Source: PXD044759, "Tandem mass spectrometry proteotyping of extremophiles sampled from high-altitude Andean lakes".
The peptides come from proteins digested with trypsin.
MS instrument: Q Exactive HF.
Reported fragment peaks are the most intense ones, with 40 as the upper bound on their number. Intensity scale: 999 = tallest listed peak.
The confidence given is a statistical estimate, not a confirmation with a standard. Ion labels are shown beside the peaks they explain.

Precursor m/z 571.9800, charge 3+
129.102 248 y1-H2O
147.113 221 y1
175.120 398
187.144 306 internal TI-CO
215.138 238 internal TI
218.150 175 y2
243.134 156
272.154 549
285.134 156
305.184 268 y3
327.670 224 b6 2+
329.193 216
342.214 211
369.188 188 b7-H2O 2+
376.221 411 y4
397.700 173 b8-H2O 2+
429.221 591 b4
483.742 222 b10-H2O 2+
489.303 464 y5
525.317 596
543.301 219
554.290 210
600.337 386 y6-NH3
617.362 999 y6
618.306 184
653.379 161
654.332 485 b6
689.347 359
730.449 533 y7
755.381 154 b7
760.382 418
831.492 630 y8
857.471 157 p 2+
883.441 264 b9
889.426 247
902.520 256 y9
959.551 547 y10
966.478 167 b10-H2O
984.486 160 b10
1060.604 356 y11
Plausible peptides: {"TGRNPQTGATIQIASAK": 0.99}
PTMs: none | Calculated monoisotopic mass: 1712.9169 Da | Error: +0.7 ppm | Explained intensity: 68% | Bonds covered: 12 of 16 | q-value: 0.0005 | Neutral mass: 1712.918 Da